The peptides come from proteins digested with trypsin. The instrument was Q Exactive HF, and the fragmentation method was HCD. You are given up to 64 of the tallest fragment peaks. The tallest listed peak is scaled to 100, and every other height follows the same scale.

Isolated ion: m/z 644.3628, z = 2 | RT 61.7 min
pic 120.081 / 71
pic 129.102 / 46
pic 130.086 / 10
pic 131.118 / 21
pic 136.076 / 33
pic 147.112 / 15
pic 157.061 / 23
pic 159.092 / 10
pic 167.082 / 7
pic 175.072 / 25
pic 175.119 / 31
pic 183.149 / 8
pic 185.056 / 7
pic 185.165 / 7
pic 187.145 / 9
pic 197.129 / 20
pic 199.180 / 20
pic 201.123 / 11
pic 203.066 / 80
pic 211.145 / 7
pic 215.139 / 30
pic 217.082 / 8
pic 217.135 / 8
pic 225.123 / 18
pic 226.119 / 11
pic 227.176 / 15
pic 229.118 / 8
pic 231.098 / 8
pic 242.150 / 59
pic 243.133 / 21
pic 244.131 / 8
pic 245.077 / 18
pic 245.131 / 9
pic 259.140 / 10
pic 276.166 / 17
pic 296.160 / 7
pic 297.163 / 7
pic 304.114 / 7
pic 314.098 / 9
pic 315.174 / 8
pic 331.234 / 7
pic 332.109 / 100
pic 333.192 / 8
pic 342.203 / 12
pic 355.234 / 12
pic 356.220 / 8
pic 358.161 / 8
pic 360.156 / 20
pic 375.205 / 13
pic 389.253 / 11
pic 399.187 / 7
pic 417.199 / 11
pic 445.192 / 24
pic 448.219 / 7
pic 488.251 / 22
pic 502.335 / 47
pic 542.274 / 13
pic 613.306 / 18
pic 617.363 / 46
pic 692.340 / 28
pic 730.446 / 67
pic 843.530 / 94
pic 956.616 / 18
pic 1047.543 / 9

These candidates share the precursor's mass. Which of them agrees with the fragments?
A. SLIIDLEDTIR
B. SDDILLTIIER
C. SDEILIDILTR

C fits best.

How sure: 99%
Explained peaks:
m/z 332.109: b3
m/z 843.530: y7
m/z 203.066: b2
m/z 730.446: y6
m/z 502.335: y4
m/z 617.363: y5
m/z 175.119: y1
m/z 215.139: LT internal
m/z 175.072: a2
m/z 445.192: b4
m/z 243.133: EI internal
m/z 199.180: IL-CO internal
m/z 197.129: LT-H2O internal
m/z 956.616: y8
m/z 225.123: EI-H2O internal
m/z 245.077: DE internal
m/z 276.166: y2
m/z 227.176: IL internal
m/z 342.203: LID internal
m/z 389.253: y3
m/z 417.199: a4
m/z 201.123: ID-CO internal
m/z 259.140: y2-NH3
m/z 187.145: LT-CO internal
m/z 314.098: b3-H2O
m/z 358.161: DEI internal
m/z 217.082: DE-CO internal
m/z 229.118: ID internal
m/z 356.220: EIL internal
m/z 185.056: b2-H2O
m/z 304.114: a3